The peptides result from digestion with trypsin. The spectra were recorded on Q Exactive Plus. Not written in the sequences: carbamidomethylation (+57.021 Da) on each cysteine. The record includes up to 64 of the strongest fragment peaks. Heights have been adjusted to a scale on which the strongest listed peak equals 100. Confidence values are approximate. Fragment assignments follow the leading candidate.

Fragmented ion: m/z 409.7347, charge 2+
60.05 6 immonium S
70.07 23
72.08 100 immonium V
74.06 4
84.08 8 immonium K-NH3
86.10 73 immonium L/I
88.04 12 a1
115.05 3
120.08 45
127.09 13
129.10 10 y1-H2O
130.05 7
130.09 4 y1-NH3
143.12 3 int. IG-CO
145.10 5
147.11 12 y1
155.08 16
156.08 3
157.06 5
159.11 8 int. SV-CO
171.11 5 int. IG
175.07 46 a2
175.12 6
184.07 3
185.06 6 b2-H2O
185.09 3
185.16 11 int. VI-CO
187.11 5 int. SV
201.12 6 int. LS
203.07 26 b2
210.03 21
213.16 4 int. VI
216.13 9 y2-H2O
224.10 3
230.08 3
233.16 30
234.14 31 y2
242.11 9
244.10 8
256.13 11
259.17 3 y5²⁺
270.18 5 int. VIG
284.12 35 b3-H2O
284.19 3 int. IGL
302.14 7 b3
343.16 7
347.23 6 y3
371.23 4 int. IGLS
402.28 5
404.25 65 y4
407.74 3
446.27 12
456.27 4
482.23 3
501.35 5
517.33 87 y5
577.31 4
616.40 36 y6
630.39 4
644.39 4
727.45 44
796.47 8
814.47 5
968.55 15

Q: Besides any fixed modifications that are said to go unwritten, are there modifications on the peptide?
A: No reportable modification.

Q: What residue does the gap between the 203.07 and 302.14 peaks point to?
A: It works out to 99.07, which fits valine (V) (residue mass 99.07).

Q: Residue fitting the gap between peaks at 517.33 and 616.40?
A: The gap equals 99.07 and corresponds to valine (V), which has a residue mass of 99.07.

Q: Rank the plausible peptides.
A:
1) DSVIGLSK (0.99)

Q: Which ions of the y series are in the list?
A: y1, y2, y3, y4, y5 and y6.